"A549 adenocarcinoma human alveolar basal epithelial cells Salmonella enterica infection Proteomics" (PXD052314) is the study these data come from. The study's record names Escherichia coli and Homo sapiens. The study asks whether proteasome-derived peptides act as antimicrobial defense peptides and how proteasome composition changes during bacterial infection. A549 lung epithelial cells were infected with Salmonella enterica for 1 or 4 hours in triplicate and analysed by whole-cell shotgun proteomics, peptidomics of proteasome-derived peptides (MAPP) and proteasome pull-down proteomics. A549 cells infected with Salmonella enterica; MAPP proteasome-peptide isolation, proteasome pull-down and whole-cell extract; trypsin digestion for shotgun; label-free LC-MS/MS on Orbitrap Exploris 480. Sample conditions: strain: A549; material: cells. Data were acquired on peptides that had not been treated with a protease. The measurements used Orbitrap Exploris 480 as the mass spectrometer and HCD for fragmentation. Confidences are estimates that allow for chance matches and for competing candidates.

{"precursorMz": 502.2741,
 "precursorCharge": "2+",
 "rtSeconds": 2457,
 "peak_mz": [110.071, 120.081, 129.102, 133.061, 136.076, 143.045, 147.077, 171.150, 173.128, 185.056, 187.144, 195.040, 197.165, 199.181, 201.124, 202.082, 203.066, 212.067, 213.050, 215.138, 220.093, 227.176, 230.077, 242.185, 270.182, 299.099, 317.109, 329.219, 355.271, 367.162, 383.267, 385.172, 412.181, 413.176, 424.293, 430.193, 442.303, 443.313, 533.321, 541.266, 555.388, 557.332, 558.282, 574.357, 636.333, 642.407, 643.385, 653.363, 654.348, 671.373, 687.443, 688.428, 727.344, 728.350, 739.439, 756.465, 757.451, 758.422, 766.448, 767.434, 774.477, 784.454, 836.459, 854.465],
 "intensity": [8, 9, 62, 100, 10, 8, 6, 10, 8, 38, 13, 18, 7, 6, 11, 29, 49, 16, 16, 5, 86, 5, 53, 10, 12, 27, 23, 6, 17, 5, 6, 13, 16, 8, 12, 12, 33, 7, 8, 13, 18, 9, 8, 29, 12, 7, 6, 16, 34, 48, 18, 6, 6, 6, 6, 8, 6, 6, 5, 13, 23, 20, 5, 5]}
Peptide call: DNSLKIISN
Conf.: 99%
Other candidates: nothing close
Mods: none
Elemental formula: C42H74N12O16
Backbone bonds with an ion: 6 of 8
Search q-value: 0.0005
Order not fixed by the main ion series: D1-N2, K5-I6
Assigned peaks:
  133.061 y(1)
  173.128 internal SL-CO
  199.181 internal II-CO
  201.124 internal SL
  202.082 a(2)
  203.066 y(2)-NH3
  212.067 b(2)-H2O
  213.050 b(2)-NH3
  220.093 y(2)
  227.176 internal II
  230.077 b(2)
  242.185 internal LK
  299.099 b(3)-H2O
  317.109 b(3)
  329.219 internal SLK
  355.271 internal LKI
  412.181 b(4)-H2O
  430.193 b(4)
  442.303 internal SLKI
  541.266 b(5)-NH3
  557.332 y(5)-NH3
  574.357 y(5)
  653.363 b(6)-H2O
  654.348 b(6)-NH3
  671.373 b(6)
  687.443 y(6)
  756.465 y(7)-H2O
  757.451 y(7)-NH3
  766.448 b(7)-H2O
  767.434 b(7)-NH3
  774.477 y(7)
  784.454 b(7)
  854.465 b(8)-NH3